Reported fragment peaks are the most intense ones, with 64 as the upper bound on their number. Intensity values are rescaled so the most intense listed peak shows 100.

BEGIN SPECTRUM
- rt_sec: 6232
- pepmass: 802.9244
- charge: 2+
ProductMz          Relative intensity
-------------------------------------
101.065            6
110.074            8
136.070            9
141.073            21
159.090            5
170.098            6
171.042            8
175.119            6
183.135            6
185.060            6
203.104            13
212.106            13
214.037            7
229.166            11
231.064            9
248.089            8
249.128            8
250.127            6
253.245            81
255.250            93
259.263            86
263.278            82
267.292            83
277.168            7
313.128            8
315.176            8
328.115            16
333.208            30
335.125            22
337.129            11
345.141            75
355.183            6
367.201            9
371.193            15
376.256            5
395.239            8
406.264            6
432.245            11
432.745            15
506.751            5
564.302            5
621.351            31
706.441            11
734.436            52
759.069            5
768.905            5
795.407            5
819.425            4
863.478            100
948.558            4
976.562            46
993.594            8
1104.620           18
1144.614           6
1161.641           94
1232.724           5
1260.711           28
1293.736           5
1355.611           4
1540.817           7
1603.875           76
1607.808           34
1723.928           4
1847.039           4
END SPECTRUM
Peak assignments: b5 863.478, b8 1161.641, y3 345.141, b4 734.436, b6 976.562, b3 621.351, b9 1260.711, b7 1104.620, y3-17 328.115, internal-ELQ 371.193, a4 706.441, y2-17 231.064, y2 248.089, b8-17 1144.614, b1 406.264
What it could be:
  [+304.2071]-TTNIELQGVPND (99%)
Modified residues: a TMTpro tag on the N-terminus
Molecular formula: C62[13C]7H114N16[15N]2O25
Monoisotopic mass: 1603.8378 Da
Share of listed intensity explained: 37%
Bond coverage: 9 of 11
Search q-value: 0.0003
Protein match: Retinoblastoma-binding protein 5 (Rbbp5, G3HAX2)
Position in protein: 454-465
Species: Cricetulus griseus
Measured neutral mass: 1603.834 Da
Cleavage: one end was not made by the enzyme
Residues whose order the peaks leave open: T2-N3, N11-D12

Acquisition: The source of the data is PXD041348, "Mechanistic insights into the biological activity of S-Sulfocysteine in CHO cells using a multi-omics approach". Species sampled: Cricetulus griseus. Experimental condition: run type: fraction series; strain: CHO-K1 GS; material: cells; extract: tryptic peptides, high pH reversed-phase fraction; fraction: fraction 1. Protease for the digest: trypsin. Data acquired on timsTOF Pro.